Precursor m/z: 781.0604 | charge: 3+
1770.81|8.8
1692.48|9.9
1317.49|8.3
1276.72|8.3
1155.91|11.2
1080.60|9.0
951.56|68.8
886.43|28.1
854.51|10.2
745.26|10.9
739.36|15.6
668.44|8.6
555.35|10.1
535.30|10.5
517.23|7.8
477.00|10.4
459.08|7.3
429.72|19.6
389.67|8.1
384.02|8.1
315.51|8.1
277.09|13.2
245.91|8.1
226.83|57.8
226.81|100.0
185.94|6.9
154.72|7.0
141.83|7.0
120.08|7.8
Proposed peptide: [TMTpro]-TEM[Oxidation]GFM[Oxidation]EVEPGEIALVPR
Estimated confidence: 90%
Modified residues: a TMTpro tag on the N-terminus, oxidation on M3 and oxidation on M6; Formula: C96[13C]7H166N22[15N]2O33S2; Mass error: -3.1 ppm; Intensity explained: 34%; Bond coverage: 8 of 17; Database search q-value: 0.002; Observed mass: 2340.159 Da; Order taken from the database: T1-E2, M3-G4, M6-V8, G11-E12, A14-R18
Fragment ions: 120.08 = immonium F, 535.30 = b2, 555.35 = y5, 668.44 = y6, 739.36 = b4, 854.51 = y8, 886.43 = b5, 951.56 = y9, 1080.60 = y10

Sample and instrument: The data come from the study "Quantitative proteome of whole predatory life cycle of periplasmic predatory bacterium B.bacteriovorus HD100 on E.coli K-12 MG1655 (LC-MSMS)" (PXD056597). Sample species: Bdellovibrio bacteriovorus HD100. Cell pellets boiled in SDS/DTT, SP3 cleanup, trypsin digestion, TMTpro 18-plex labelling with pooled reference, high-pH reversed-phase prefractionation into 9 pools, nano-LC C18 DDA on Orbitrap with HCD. The digestion used trypsin. Analysis was carried out on Orbitrap Fusion Lumos.